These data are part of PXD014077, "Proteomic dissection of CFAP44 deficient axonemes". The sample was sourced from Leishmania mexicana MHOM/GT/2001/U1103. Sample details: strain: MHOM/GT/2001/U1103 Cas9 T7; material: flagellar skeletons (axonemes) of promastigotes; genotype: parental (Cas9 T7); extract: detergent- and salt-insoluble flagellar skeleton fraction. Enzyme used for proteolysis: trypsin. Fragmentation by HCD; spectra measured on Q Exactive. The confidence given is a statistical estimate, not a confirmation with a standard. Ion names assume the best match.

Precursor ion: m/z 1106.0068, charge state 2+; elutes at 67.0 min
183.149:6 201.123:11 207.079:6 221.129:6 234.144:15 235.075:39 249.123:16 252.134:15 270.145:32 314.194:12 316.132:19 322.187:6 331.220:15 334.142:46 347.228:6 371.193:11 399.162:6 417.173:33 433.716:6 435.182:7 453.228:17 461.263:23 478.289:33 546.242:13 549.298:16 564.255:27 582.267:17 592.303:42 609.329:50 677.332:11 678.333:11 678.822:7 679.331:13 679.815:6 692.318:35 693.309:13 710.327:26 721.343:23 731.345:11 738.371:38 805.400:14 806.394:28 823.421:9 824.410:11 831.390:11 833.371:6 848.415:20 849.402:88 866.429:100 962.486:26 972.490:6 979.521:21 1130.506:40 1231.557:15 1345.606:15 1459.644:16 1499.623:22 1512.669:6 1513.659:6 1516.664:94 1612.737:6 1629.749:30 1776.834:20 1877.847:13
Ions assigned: y2 +RR 331.22 | y3 +F 478.29 | y4 +M 609.33 | y5 +E 738.37 | y6 +Q 866.43 | y7 +I 979.52 | y8 +C(triox) 1130.51 | y9 +T 1231.56 | y10 +N 1345.61 | y11 +N 1459.64 | y12 +G 1516.66 | y13 +I 1629.75 | b2 +M(ox)S 235.08 | b3 +V 334.14 | y2-NH3 314.19 | y3-NH3 461.26 | y4-NH3 592.30 | y5-NH3 721.34 | y6-H2O 848.42 | y6-NH3 849.40 | y7-NH3 962.49 | b3-CH4SO 270.15 | b3-H2O 316.13 | b4-CH4SO 371.19 | b6-H2O 677.33 | a2 207.08 | VT internal 201.12 | TF-CO internal 221.13 | TF internal 249.12
Putative IDs: {"M(ox)SVTFIGNNTC(triox)IQEMFRR": "90%"}
PTMs: oxidation on M1 and trioxidation on C11
Elemental formula: C91H147N27O31S3
Monoisotopic mass: 2209.9918 Da
Mass error: +3.3 ppm
Share of listed intensity explained: 66%